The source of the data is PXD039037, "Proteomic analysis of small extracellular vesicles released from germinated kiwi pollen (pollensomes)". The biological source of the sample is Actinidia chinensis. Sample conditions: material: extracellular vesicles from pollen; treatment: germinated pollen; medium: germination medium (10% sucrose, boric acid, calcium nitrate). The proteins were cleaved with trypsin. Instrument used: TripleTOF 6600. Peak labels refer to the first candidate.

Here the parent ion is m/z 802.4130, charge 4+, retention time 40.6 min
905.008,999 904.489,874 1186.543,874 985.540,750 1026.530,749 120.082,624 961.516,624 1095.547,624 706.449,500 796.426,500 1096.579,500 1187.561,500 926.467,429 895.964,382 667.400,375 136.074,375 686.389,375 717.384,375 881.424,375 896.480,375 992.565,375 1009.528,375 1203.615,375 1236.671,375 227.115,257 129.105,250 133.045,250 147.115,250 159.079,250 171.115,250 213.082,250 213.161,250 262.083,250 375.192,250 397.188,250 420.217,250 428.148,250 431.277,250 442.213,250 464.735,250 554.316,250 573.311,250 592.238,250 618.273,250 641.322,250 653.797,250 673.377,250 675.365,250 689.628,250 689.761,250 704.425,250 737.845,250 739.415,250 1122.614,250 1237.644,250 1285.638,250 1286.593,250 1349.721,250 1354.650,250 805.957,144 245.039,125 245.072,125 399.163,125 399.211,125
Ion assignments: 147.12 -> y1; 985.54 -> y9; 1122.61 -> y10; 1349.72 -> y12; 675.37 -> y12++; 904.49 -> y16++; 961.52 -> y17++; 213.16 -> b2; 554.32 -> b5; 667.40 -> b6; 796.43 -> b7; 1026.53 -> b9; 1186.54 -> b10; 1285.64 -> b11; 895.96 -> y16-NH3++; 686.39 -> internal PTFIIN; 120.08 -> imm F; 133.05 -> imm C(cam)
Leading candidate: LVGHFLEETC(cam)VNPTFIINHPEIMSPLAK
Posterior probability: 0.90
Formula: C146H228N36O41S2
Error: -2.3 ppm
Matched intensity: 37%
Bonds covered: 12 of 27
Precursor neutral mass: 3205.623 Da
Order not shown by the fragments: L1-V2, G3-F5, E8-T9, P13-I16, I17-N18, P20-A27